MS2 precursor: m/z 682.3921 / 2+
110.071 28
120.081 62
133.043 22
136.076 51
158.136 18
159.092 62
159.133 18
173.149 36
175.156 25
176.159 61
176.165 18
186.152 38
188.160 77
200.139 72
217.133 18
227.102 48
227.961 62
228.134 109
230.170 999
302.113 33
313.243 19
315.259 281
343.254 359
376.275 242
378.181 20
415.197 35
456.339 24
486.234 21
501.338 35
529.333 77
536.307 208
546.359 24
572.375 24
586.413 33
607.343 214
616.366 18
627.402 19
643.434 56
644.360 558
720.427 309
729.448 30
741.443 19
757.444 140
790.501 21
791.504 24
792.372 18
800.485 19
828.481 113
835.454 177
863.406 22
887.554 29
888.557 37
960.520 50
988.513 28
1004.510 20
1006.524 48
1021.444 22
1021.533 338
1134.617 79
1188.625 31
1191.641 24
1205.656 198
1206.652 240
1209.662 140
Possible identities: {"[TMT6plex]-IWDLAC[Carbamidomethyl]K[TMT6plex]": "99%"}
Modified residues: a TMT 6/10/11-plex tag on the N-terminus, carbamidomethylation on C6 and a TMT 6/10/11-plex tag on K7; Calculated mass: 1362.7735 Da; Matched intensity: 70%; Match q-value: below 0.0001
Ions assigned: 376.28 (y1), 536.31 (y2), 607.34 (y3), 720.43 (y4), 835.45 (y5), 1021.53 (y6), 343.25 (b1), 529.33 (b2), 644.36 (b3), 757.44 (b4), 828.48 (b5), 988.51 (b6), 1004.51 (y6-NH3), 315.26 (a1), 501.34 (a2), 616.37 (a3), 729.45 (a4), 800.49 (a5), 960.52 (a6), 302.11 (WD internal), 415.20 (WDL internal), 486.23 (WDLA internal), 133.04 (immonium C(cam)), 159.09 (immonium W), 230.17 (intact tag)

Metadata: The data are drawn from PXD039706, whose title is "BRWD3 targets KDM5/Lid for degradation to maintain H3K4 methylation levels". The sample comes from Drosophila melanogaster. Recorded for this sample: material: embryos; time: 18-24 h after egg laying; extract: anti-HA immunoprecipitation; mixed conditions: BRWD3-HA IP and Oregon-R control IP, 3 replicates each. enzyme=trypsin. The fragmentation method was HCD, and the measurements were made on Orbitrap Fusion.